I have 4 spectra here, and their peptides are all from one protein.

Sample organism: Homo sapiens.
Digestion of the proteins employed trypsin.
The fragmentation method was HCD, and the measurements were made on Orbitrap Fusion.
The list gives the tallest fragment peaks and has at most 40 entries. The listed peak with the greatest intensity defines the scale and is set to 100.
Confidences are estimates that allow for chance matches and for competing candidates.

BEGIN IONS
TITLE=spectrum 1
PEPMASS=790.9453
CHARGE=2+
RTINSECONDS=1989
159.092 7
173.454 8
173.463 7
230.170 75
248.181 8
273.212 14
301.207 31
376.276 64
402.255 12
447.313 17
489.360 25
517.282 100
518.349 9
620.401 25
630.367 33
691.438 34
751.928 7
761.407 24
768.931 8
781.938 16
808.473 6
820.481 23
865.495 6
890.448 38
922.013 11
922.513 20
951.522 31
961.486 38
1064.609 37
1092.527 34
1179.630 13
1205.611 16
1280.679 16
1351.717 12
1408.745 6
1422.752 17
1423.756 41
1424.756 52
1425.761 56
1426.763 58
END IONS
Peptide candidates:
1. [TMT6plex]-ATDIMEAMLK[TMT6plex] (99%)
Assignments: cleaved tag at 230.170 | a1 at 273.212 | b1 at 301.207 | y1 at 376.276 | b2 at 402.255 | y2 at 489.360 | b3 at 517.282 | y3 at 620.401 | b4 at 630.367 | y4 at 691.438 | b5 at 761.407 | precursor-H2O^2+ at 781.938 | y5 at 820.481 | b6 at 890.448 | y6 at 951.522 | b7 at 961.486 | y7 at 1064.609 | b8 at 1092.527 | y8 at 1179.630 | b9 at 1205.611 | y9 at 1280.679

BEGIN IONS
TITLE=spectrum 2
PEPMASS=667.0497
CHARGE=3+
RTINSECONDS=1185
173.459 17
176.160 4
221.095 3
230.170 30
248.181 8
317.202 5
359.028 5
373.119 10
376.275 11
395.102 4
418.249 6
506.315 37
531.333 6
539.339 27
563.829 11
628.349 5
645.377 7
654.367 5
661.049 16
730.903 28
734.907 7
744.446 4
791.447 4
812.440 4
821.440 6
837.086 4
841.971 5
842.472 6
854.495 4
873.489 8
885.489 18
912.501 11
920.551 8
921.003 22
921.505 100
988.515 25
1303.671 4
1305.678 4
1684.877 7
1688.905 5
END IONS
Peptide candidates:
1. [TMT6plex]-STLNVEDK[TMT6plex]DYK[TMT6plex] (99%)
Assignments: cleaved tag at 230.170 | b1 at 317.202 | y1 at 376.275 | b2 at 418.249 | y4^2+ at 506.315 | b3 at 531.333 | y2 at 539.339 | y5^2+ at 563.829 | y6^2+ at 628.349 | b4 at 645.377 | y3 at 654.367 | precursor-H2O^3+ at 661.049 | b9^2+ at 730.903 | y8^2+ at 734.907 | b5 at 744.446 | y9^2+ at 791.447 | b10^2+ at 812.440 | y10^2+ at 841.971 | y10^2+ iso1 at 842.472 | b6 at 873.489 | b7 at 988.515

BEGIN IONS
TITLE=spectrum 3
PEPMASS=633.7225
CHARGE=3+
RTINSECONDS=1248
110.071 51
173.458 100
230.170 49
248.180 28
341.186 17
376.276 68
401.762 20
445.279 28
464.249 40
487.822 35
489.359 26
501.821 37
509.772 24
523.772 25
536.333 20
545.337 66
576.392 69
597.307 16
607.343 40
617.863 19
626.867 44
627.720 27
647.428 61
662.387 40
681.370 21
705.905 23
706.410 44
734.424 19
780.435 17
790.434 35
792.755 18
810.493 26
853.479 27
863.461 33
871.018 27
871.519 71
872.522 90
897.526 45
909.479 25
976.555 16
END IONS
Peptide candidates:
1. [TMT6plex]-K[TMT6plex]SQSLSYASLK[TMT6plex] (99%)
Assignments: cleaved tag at 230.170 | y1 at 376.276 | b3^2+ at 401.762 | b4^2+ at 445.279 | y2 at 489.359 | b5^2+ at 501.821 | b6-H2O^2+ at 536.333 | b6^2+ at 545.337 | y3 at 576.392 | b7-H2O^2+ at 617.863 | b7^2+ at 626.867 | precursor-H2O^3+ at 627.720 | y4 at 647.428 | b8^2+ at 662.387 | b9^2+ at 705.905 | y5 at 810.493 | b4-NH3 at 872.522 | y6 at 897.526

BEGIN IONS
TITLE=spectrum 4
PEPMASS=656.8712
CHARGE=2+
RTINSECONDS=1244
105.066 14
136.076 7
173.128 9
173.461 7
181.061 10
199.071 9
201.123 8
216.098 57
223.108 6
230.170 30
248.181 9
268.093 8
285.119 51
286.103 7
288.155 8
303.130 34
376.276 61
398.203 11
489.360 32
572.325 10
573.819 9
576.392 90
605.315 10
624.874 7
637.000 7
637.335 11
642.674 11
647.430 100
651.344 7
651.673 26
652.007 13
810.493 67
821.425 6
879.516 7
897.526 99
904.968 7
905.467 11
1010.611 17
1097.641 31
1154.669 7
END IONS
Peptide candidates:
1. SQSLSYASLK[TMT6plex] (99%)
Assignments: Imm-Y at 136.076 | int(SL-CO) at 173.128 | b2-NH3 at 199.071 | int(SL) at 201.123 | b2 at 216.098 | cleaved tag at 230.170 | b3-H2O at 285.119 | b3-NH3 at 286.103 | int(SLS) at 288.155 | b3 at 303.130 | y1 at 376.276 | b4-H2O at 398.203 | y2 at 489.360 | y3 at 576.392 | y4 at 647.430 | y5 at 810.493 | y6-H2O at 879.516 | y6 at 897.526 | y7 at 1010.611 | y8 at 1097.641

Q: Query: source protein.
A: A-kinase anchor protein 4 (AKAP4, Q5JQC9).

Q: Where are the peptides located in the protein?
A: STLNVEDKDYK (48-58), ATDIMEAMLK (419-428), KSQSLSYASLK (442-452), SQSLSYASLK (443-452).

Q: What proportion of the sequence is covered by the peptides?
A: 4% coverage, from 32 of 854 residues.